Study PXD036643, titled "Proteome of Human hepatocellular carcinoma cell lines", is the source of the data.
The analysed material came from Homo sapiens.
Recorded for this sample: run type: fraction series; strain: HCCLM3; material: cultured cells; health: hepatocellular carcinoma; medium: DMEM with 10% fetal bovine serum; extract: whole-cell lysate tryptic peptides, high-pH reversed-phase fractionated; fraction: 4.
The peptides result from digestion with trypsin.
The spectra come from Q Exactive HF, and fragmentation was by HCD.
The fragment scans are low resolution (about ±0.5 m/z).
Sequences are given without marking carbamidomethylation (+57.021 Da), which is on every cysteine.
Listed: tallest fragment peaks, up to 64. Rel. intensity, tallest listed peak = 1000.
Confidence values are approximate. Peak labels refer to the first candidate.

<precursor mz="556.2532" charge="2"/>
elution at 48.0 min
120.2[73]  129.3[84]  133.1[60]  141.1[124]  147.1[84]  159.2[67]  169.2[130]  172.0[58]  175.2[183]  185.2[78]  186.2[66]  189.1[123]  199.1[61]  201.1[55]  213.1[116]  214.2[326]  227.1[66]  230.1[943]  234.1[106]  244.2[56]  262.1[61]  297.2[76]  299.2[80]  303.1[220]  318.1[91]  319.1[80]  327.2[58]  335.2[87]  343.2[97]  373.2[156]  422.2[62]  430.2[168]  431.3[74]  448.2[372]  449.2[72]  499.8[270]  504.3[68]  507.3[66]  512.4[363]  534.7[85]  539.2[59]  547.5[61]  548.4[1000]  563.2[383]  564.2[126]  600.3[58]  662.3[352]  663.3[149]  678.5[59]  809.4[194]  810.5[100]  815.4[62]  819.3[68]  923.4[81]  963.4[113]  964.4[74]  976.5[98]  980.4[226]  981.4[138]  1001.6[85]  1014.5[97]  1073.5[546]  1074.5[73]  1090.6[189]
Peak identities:
imm F 120.2
b2-NH3 172.0
y1 175.2
b2 189.1
b3 303.1
y2-NH3 318.1
y2 335.2
a4 422.2
y3-H2O 430.2
y3 448.2
y3 iso1 449.2
y4 563.2
y4 iso1 564.2
y5 662.3
y5 iso1 663.3
y6 809.4
y6 iso1 810.5
y7 923.4
y8-NH3 963.4
y8-NH3 iso1 964.4
y8 980.4
y8 iso1 981.4
Top hit: MGNFVDLCR, almost certain
PTMs: only the fixed ones
Mass error: -2.9 ppm
Bond coverage: 8 of 8
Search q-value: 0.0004
Source protein: tRNA (uracil-5-)-methyltransferase homolog A (TRMT2A, Q8IZ69)
Protein positions: 544-552
Protein's organism: Homo sapiens
Observed mass: 1110.492 Da
Peptide ends: one end was not made by the enzyme